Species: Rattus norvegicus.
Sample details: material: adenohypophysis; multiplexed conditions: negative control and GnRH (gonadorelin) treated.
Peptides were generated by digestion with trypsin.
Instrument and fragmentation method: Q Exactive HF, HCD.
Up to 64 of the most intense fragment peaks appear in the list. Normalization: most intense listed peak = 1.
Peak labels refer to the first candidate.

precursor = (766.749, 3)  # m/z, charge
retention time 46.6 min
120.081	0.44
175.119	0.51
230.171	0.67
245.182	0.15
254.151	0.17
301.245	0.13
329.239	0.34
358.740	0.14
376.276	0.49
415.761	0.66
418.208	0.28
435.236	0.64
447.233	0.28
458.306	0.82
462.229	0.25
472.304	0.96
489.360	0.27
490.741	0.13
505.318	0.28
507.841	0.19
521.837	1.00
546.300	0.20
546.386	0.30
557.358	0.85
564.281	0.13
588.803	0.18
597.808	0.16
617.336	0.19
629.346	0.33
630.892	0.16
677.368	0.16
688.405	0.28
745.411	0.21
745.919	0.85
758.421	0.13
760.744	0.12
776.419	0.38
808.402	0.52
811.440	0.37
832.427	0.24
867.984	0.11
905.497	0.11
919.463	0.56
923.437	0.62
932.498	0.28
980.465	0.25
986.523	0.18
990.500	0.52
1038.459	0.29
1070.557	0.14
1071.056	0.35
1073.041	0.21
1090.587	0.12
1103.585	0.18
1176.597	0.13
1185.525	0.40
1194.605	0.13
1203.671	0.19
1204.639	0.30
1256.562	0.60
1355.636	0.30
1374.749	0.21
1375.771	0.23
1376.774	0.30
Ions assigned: 521.837 = b5^2 | 472.304 = b4^2 | 557.358 = b6^2 | 745.919 = b9^2 | 230.171 = cleaved tag | 415.761 = b3^2 | 435.236 = y3 | 923.437 = y7 | 1256.562 = y10 | 808.402 = y6 | 175.119 = y1 | 120.081 = imm. F | 1185.525 = y9 | 811.440 = b10^2 | 1355.636 = y11 | 1038.459 = y8 | 932.498 = b12^2 | 688.405 = b8^2 | 418.208 = y3-17 | 677.368 = y5 | 630.892 = b7^2 | 358.740 = b2^2 | 564.281 = y4 | 760.744 = parent-18^3 | 867.984 = b11^2
Putative peptide: (+229.16)-K(+229.16)ENIVAFDDMIEPYR (confidence 99%)
Chemical formula: C98[13C]8H166N22[15N]2O30S; Calculated mass: 2297.2131 Da; Matched intensity: 53%; Residues the ladder does not order: K1-E2, P13-Y14
Likely co-fragmented peptide: (+229.16)-LGNDFM(+15.99)GLTLASSQAVSNAR (3+), giving 447.233 = y4 | 546.300 = y5 | 617.336 = y6 | 629.346 = b4 | 776.419 = b5 | 832.427 = y8 | 919.463 = y9 | 990.500 = y10 | 1103.585 = y11 | 1194.605 = b9 | 1204.639 = y12